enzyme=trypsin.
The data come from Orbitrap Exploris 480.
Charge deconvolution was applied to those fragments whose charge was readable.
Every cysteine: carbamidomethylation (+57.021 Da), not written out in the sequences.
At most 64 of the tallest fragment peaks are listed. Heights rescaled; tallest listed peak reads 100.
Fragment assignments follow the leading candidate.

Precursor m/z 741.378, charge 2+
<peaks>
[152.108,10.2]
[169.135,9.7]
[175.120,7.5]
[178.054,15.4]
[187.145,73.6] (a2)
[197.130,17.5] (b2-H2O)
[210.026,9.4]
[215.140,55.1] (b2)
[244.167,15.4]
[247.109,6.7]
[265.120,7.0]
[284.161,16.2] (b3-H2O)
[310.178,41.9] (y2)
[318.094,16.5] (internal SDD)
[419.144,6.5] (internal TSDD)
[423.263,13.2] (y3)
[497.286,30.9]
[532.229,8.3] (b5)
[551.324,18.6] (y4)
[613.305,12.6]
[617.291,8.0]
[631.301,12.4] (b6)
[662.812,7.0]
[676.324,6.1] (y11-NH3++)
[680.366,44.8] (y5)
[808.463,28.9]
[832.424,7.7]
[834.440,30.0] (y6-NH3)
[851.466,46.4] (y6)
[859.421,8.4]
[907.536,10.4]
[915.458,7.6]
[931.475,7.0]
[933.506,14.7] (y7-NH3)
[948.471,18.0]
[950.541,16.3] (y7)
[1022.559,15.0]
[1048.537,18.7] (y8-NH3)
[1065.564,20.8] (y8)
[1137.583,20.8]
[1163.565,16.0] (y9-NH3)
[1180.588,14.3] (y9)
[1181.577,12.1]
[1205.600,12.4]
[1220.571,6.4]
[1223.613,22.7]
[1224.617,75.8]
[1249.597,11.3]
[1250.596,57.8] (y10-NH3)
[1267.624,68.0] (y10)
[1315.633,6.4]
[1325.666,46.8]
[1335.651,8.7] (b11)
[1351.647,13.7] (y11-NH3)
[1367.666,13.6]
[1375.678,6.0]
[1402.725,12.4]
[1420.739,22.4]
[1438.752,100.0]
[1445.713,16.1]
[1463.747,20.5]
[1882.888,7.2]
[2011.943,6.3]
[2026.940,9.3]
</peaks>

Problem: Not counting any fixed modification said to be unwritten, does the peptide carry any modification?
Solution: Reportable modification: yes; carbamylation on K7.

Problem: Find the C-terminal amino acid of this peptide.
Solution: Lysine, i.e. K.

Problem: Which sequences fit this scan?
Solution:
1) LTSDDVK[Carbamyl]EQIYK (0.90)

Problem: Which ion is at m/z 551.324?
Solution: m/z: 551.324 | Ion: y4 | Description: the last 4 residues (QIYK), charge 1+

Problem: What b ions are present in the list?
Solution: b2, b5, b6 and b11.

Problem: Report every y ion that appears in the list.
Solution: y2, y3, y4, y5, y6, y7, y8, y9 and y10.